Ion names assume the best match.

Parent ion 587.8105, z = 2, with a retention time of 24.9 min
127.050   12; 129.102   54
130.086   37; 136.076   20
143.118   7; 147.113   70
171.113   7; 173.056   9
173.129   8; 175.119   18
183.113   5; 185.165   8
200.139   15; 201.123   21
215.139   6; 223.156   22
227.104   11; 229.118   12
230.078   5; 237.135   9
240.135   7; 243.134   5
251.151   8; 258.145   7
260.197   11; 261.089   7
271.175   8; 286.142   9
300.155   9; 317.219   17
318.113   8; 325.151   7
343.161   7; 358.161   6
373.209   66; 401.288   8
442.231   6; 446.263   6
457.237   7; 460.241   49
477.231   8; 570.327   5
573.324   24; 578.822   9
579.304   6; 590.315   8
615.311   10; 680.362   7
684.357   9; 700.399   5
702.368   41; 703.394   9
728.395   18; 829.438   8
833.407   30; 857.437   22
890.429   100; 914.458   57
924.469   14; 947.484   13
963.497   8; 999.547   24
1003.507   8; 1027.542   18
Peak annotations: 147.113: y1; 924.469: y8; 251.151: b2; 457.237: b8^2+; 129.102: y1-H2O; 130.086: y1-NH3; 223.156: a2; 579.304: p-NH3^2+
Assignment: HIALTFETDK [probable, 90%]
PTMs: none | Mass error: +2.9 ppm | Intensity explained: 20% | Cleavages seen: 3 of 9 | Precursor neutral mass: 1173.606 Da
Further peaks fit a co-eluting peptide: GDLGMEISPEK (2+), giving 173.056: b2; 286.142: b3; 343.161: b4; 373.209: y3; 460.241: y4; 573.324: y5; 702.368: y6; 833.407: y7; 890.429: y8; 1003.507: y9

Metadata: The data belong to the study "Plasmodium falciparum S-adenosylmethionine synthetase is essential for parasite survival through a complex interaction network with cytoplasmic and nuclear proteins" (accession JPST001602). The sample: organism: Plasmodium falciparum; strain: NF54; extract: streptavidin pull-down of biotinylated proteins; method: nanoLC-MS/MS Orbitrap Exploris 480 DDA positive mode. Digest: trypsin. The spectra were recorded with HCD fragmentation.